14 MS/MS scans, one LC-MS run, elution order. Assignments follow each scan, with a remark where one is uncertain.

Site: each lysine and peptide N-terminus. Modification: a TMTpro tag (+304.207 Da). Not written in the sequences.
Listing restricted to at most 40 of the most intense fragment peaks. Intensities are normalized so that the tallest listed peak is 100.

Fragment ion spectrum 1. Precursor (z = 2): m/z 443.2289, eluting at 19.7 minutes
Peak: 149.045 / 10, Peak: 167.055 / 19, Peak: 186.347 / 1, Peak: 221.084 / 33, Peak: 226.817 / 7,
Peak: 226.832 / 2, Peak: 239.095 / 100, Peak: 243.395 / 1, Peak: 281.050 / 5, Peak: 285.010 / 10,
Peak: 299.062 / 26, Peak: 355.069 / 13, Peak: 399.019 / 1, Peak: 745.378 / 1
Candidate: unidentified

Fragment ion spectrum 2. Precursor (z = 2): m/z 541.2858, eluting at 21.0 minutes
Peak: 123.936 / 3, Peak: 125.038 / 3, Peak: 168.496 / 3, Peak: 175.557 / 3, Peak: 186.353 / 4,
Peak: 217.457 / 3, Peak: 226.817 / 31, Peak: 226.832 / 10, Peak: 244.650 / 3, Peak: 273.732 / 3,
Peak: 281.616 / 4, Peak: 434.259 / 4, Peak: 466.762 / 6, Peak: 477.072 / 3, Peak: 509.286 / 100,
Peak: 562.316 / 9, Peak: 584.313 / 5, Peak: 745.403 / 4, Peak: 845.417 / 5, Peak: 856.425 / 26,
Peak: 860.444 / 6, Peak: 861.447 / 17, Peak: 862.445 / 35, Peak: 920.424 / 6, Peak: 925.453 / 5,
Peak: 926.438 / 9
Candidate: no peptide assigned

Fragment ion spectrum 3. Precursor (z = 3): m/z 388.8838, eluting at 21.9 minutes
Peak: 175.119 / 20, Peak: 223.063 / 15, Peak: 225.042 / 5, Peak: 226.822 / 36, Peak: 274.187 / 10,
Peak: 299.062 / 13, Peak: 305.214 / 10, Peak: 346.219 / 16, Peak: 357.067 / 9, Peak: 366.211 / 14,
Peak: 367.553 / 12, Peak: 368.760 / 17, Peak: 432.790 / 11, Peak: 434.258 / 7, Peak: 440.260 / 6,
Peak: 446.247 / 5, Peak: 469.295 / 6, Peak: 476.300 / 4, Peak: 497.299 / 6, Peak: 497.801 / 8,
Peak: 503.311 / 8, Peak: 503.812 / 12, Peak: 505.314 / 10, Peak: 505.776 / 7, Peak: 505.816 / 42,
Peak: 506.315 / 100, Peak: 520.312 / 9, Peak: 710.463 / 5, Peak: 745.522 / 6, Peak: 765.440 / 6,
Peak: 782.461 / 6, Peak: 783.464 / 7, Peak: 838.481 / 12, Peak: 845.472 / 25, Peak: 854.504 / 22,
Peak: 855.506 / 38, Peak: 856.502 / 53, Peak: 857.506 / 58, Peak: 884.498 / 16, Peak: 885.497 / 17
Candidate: unassigned

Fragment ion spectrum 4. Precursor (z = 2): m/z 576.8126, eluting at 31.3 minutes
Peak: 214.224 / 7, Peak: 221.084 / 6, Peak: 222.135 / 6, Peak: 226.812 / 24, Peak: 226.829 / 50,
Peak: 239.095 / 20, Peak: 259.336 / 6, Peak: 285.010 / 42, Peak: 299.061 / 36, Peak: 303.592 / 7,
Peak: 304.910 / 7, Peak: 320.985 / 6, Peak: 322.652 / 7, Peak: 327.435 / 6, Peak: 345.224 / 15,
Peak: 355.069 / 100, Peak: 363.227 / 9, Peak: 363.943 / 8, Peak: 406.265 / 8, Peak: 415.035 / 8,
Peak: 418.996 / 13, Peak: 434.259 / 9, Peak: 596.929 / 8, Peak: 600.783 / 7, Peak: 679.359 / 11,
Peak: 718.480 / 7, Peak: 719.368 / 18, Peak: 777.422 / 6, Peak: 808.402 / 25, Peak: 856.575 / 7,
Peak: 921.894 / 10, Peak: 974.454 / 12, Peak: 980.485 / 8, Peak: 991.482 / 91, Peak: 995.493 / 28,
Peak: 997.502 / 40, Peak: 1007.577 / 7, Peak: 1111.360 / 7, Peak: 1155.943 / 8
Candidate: ESTGEIGR, probability 35%
Fragment matches: 345.224: y3, 719.368: y7, 434.259: b1, 679.359: b4, 808.402: b5, 406.265: a1

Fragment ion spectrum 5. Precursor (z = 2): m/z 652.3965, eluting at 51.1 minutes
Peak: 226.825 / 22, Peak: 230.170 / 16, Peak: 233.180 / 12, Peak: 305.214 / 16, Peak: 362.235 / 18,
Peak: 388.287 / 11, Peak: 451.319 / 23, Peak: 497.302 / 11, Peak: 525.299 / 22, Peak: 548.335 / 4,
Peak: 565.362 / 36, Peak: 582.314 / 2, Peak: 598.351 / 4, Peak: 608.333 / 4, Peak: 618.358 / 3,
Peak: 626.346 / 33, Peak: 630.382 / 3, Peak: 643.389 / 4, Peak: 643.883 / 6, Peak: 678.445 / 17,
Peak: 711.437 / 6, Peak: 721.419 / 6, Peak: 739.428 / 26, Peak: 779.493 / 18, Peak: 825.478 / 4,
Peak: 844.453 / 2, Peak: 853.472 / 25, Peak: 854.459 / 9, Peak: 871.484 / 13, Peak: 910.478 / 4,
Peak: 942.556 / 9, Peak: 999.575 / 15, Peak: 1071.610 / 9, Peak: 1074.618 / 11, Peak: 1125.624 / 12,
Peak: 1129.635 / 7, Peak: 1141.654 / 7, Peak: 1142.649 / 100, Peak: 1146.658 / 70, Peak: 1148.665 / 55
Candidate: no confident match

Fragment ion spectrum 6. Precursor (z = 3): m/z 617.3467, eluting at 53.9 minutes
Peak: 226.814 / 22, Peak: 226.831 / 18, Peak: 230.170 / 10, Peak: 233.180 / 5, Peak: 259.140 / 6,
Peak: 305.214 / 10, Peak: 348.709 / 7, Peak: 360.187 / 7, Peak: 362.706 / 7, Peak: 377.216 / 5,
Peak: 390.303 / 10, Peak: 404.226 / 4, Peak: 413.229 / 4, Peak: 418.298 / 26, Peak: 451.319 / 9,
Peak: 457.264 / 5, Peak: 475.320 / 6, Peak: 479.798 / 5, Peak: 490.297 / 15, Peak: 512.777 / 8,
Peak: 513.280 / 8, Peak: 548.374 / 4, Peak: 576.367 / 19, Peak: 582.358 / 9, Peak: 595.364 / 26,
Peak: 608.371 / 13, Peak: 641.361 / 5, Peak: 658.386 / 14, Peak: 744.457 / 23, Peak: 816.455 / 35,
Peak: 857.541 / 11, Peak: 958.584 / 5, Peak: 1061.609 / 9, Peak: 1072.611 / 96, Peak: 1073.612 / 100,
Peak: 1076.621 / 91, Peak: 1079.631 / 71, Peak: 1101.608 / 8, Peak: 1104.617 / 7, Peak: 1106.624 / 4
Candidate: unassigned
Part of the spectrum fits: IGTPALTTR (2+), giving 377.216: y3, 475.320: b2, 490.297: y4, 576.367: b3, 658.386: y6, 744.457: b5, 816.455: y8, 857.541: b6, 958.584: b7

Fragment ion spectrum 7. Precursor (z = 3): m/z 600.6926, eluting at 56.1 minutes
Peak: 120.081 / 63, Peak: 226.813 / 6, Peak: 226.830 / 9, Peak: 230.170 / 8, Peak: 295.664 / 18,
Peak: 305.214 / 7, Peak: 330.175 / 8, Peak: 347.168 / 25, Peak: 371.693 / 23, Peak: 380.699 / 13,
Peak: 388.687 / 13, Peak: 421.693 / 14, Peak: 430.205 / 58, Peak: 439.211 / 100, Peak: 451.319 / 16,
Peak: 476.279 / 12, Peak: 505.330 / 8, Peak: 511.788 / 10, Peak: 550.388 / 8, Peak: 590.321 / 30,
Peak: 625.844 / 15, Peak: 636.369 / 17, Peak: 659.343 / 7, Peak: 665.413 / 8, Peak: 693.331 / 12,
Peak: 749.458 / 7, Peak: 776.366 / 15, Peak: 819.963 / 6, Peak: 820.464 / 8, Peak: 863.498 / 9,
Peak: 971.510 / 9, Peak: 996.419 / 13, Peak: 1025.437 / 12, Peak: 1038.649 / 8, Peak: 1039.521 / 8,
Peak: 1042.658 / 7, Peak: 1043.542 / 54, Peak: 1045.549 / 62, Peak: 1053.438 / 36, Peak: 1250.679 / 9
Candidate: RAFASANIDVK, probability 65%
Fragment matches: 451.319: y1, 550.388: y2, 665.413: y3, 511.788: b7²⁺, 1250.679: b9, 625.844: b9²⁺, 820.464: b5-NH3, 120.081: Imm-F, 305.214: intact tag

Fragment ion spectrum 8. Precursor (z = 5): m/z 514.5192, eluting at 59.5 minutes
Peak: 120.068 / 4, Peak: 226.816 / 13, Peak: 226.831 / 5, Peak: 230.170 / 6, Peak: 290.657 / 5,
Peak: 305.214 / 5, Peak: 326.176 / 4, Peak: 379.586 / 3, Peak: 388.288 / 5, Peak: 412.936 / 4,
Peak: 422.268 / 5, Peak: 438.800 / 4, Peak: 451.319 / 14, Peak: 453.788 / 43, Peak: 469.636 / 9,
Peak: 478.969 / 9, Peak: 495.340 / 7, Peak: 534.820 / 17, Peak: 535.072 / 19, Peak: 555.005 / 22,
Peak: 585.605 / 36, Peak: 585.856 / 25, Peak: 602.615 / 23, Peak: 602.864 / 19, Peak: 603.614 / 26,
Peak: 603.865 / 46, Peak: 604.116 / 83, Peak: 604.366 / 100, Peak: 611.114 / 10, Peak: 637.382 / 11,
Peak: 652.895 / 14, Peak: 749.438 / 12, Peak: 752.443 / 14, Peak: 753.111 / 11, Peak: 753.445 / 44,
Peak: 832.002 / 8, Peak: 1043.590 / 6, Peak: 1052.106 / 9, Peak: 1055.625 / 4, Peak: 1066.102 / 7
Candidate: unknown

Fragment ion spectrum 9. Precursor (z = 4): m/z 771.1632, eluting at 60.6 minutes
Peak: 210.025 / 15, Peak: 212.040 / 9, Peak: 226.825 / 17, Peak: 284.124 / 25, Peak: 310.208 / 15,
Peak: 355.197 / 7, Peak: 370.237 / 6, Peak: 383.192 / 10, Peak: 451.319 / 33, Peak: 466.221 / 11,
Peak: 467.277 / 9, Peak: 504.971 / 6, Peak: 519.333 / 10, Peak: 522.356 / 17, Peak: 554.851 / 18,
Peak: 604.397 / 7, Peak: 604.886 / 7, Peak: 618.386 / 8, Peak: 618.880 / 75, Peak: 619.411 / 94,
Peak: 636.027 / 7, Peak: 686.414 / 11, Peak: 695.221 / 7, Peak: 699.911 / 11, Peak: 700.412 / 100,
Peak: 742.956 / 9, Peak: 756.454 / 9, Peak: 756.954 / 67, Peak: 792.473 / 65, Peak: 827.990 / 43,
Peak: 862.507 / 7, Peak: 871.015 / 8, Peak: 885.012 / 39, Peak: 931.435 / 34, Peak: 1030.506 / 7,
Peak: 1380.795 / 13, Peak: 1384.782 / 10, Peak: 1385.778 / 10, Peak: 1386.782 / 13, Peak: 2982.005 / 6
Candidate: not identified

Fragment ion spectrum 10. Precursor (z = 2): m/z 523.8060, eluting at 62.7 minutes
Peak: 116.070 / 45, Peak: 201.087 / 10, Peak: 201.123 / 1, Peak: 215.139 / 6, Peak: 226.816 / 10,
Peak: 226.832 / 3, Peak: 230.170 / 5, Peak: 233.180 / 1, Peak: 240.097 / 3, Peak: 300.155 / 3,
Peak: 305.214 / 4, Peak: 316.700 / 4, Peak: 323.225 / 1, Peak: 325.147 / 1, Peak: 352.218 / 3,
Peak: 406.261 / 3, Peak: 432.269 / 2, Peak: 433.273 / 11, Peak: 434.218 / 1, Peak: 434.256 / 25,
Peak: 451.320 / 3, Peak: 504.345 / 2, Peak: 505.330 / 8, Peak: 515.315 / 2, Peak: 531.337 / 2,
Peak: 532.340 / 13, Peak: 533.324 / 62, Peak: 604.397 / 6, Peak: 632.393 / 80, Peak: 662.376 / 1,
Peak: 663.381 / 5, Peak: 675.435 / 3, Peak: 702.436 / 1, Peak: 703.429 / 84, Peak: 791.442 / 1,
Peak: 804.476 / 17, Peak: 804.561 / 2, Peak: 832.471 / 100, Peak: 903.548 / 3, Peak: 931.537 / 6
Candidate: EVVAEVP, probability 90%
Formula: C41[13C]7H80N8[15N]2O15
Bond coverage: 6 of 6
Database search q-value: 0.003
From protein: 3-methyl-2-oxobutanoate dehydrogenase (2-methylpropanoyl-transferring) (Bd0974, Q6MP89)
Stretches of unproven order: none
Fragment matches: 116.070: y1, 215.139: y2, 434.256: b1, 533.324: b2, 632.393: b3, 703.429: b4, 832.471: b5, 931.537: b6, 515.315: b2-H2O, 406.261: a1, 505.330: a2, 604.397: a3, 675.435: a4, 804.476: a5, 903.548: a6, 201.087: int(AE), 300.155: int(VAE), 305.214: intact tag

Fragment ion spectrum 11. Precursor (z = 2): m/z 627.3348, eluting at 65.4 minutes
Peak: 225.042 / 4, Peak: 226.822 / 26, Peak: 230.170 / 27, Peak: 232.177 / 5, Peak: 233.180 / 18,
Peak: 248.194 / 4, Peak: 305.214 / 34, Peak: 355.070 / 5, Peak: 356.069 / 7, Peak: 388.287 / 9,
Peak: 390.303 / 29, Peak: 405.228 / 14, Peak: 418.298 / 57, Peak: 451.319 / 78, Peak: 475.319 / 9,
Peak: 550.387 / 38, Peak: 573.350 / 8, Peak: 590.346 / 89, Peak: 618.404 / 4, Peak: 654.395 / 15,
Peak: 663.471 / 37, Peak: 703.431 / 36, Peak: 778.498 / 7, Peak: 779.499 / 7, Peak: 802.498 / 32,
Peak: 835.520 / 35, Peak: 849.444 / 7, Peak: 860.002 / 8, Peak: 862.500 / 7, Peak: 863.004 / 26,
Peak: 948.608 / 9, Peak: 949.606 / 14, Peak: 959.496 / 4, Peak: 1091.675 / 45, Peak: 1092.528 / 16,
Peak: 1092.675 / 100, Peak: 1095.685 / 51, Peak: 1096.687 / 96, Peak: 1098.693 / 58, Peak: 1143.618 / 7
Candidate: none found

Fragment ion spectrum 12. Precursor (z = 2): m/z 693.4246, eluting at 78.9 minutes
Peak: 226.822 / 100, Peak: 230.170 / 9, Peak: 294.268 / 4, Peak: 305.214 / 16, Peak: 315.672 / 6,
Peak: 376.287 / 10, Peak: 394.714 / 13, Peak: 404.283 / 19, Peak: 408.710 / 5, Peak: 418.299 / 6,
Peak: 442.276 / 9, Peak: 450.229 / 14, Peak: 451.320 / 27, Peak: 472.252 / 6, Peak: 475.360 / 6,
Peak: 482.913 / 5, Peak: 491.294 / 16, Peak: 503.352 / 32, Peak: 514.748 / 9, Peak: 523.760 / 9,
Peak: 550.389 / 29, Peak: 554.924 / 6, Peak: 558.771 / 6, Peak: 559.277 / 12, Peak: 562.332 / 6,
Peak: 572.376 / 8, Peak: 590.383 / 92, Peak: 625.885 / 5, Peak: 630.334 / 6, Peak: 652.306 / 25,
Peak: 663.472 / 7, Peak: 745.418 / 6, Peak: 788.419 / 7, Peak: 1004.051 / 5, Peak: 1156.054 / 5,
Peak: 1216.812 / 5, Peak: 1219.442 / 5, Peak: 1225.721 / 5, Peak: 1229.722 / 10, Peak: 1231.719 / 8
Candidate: no peptide assigned

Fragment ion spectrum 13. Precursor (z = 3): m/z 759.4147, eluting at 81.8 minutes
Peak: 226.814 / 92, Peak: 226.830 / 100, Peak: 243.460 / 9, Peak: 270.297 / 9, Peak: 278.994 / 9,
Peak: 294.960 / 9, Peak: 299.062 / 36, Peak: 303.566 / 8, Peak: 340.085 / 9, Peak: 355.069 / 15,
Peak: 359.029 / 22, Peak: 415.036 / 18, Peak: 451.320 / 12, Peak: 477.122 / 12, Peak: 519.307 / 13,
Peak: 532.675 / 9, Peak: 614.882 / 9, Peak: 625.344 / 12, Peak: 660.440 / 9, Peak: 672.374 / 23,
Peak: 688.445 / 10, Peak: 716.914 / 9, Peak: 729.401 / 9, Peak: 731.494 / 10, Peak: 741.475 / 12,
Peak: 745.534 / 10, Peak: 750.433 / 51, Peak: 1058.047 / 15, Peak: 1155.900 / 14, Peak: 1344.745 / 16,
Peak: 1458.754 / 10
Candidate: unknown

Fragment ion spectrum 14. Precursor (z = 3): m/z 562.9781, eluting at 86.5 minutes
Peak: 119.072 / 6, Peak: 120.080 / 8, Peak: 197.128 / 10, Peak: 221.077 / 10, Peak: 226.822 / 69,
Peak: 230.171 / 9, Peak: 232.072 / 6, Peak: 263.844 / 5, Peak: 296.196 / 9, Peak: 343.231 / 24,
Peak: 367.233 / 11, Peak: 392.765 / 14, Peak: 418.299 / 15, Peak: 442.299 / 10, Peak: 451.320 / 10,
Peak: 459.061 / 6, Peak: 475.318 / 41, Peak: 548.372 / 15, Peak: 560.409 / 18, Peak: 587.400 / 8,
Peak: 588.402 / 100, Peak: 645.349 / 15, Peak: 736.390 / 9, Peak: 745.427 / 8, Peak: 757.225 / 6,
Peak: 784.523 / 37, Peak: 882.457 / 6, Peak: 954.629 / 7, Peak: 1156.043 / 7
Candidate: unidentified

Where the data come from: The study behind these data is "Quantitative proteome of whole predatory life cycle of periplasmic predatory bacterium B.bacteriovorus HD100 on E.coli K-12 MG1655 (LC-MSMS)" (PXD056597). Source organism: Bdellovibrio bacteriovorus HD100. Recorded for this sample: strain: HD100 and K-12 MG1655; material: cell pellet; genotype: wild type; medium: Ca/HEPES buffer. Protein digestion was performed with trypsin. Tandem mass spectra were obtained on Orbitrap Fusion Lumos.